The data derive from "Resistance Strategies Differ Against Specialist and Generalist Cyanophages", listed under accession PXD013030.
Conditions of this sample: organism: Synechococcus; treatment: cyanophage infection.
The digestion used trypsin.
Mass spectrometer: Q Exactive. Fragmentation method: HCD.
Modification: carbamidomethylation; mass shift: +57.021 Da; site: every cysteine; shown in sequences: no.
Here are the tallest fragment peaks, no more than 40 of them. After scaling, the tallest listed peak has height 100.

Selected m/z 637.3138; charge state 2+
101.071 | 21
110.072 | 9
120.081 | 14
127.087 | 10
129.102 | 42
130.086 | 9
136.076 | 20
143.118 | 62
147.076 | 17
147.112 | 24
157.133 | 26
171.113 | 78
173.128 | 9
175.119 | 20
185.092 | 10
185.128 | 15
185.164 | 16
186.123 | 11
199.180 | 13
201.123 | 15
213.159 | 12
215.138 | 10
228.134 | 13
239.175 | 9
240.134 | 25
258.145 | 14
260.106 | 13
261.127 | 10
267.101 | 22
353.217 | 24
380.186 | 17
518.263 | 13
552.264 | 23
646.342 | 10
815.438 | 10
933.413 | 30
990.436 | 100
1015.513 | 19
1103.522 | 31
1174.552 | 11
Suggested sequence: VALGGDDEQLEK
Assignment confidence: 99%
Also possible: nothing close
Monoisotopic mass: 1272.6198 Da; Matched intensity: 59%; Backbone bonds with an ion: 6 of 11; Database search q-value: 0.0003; Measured neutral mass: 1272.613 Da
Explained peaks: 147.112 y1, 646.342 y5, 933.413 y8, 990.436 y9, 1103.522 y10, 552.264 y10(2+), 1174.552 y11, 171.113 b2, 129.102 y1-H2O, 130.086 y1-NH3, 258.145 y2-H2O, 143.118 a2, 157.133 AL-CO internal, 185.128 AL internal, 228.134 LGG internal, 101.071 imm Q